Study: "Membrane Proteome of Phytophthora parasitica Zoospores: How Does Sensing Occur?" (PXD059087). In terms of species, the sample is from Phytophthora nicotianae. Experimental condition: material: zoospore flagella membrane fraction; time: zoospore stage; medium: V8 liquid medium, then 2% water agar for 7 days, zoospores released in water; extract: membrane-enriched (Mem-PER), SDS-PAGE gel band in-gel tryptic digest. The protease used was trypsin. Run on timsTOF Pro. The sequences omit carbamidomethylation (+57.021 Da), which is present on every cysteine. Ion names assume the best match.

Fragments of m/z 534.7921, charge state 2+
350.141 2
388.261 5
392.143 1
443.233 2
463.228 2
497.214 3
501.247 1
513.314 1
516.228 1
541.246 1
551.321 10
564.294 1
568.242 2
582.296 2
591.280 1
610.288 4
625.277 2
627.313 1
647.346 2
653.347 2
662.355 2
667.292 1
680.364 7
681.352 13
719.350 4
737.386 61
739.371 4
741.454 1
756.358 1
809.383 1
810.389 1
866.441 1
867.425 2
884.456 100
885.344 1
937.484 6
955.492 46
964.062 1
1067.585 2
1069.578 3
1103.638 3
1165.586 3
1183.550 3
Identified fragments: y3 +IQK (388.261); y4 +Y (551.321); y5 +E (680.364); y6 +G (737.386); y7 +F (884.456); y8 +A (955.492); y5-H2O (662.355); y7-H2O (866.441); y7-NH3 (867.425); y8-H2O (937.484)
Candidates, best first:
1. LAFGEYIQK	99%
Formula: C51H77N11O14; Mass error: +4.2 ppm; Bond coverage: 6 of 8